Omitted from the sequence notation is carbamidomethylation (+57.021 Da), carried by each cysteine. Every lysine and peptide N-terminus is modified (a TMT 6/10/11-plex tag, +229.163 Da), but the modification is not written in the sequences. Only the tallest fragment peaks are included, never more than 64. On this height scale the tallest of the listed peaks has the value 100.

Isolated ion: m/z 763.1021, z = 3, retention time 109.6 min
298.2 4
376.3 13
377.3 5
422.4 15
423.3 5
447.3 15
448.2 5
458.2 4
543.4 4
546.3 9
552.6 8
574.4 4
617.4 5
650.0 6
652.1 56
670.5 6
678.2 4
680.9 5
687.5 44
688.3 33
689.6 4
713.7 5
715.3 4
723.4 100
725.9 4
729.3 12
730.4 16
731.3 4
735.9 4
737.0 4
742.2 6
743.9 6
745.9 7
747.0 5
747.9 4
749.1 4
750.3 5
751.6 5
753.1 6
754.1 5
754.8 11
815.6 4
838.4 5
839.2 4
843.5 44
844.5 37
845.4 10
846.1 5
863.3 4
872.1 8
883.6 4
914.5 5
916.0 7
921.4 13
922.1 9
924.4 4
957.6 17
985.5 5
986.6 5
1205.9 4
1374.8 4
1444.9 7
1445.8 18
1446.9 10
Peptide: SVGTLTDVTQAAAPEAVAK
Match confidence: very strong
Competing matches: -
PTMs: only the fixed ones
Elemental formula: C94[13C]8H173N23[15N]2O33
Calculated monoisotopic mass: 2286.2837 Da
Bonds covered: 9 of 18
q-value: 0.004
Source protein: COMPASS component SPP1 (PAPYR_6242, A0ABQ8UI68)
Specificity: one end was not made by the enzyme
Order not shown by the fragments: S1-T4, L5-T9, Q10-A11, P14-E15
Peak annotations:
- 376.3: y1
- 447.3: y2
- 546.3: y3
- 617.4: y4
- 843.5: y6
- 422.4: y6^2+
- 914.5: y7
- 574.4: b4
- 552.6: b9^2+
- 652.1: b11^2+
- 1444.9: b13
- 921.4: b17^2+
- 729.3: y5-NH3
- 543.4: b9-H2O^2+
- 687.5: b5 or b12^2+
- 448.2: y2 isotope

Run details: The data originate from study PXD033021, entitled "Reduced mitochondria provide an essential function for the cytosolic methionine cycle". Material from Paratrimastix pyriformis was analysed. Conditions of this sample: material: cells; tmt channels: differential centrifugation subcellular fractions (LOPIT). The protease used was trypsin. Recorded with CID fragmentation (instrument: Orbitrap Fusion). Low-resolution MS/MS; allow 0.5 m/z on fragment masses.